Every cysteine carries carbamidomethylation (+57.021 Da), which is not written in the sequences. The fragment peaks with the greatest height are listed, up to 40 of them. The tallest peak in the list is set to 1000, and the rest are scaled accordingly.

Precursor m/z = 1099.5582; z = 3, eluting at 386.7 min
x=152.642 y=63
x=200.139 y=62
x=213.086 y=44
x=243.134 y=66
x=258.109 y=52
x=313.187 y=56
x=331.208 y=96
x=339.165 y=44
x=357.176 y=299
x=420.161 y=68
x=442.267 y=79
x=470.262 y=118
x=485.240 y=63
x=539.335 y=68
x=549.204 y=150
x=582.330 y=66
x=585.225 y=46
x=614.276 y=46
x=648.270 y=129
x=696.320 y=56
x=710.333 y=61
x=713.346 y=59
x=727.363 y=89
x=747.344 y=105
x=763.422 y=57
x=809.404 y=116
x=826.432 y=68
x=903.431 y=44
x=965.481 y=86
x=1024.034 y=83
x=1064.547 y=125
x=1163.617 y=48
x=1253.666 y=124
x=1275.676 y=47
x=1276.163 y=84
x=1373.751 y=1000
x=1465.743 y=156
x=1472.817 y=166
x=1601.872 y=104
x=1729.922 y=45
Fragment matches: 331.21 -> y3, 1253.67 -> y12, 1465.74 -> y14, 1024.03 -> y20^2, 1275.68 -> y25^2, 420.16 -> b4, 549.20 -> b5, 648.27 -> b6, 747.34 -> b7, 903.43 -> b9, 1064.55 -> y21-H2O^2
Candidates, best first:
- [Gln->pyro-Glu]-QNGHEVVGVFTVPDIAGKPDPLAAQAQQDGVR	0.90
Chemical formula: C144H226N42O47
Error: -1.8 ppm
Cleavages seen: 9 of 31
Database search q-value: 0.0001
Protein match: 10-formyltetrahydrofolate dehydrogenase (TRIADDRAFT_37496, B3RUH8)
Measured neutral mass: 3295.653 Da
Probably mixed in: IENIQEVPLVVSDSVESITK (2+), giving 243.13 -> b2, 357.18 -> b3, 470.26 -> b4, 727.36 -> b6, 763.42 -> y7, 826.43 -> b7, 965.48 -> y9, 1163.62 -> y11, 1373.75 -> y13, 1472.82 -> y14, 1601.87 -> y15, 1729.92 -> y16

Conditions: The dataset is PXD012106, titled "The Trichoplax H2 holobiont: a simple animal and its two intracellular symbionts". Taxon: Trichoplax sp. H2. Conditions of this sample: material: whole animals. The proteins were cleaved with trypsin. Spectra were acquired by HCD fragmentation; the instrument was Q Exactive.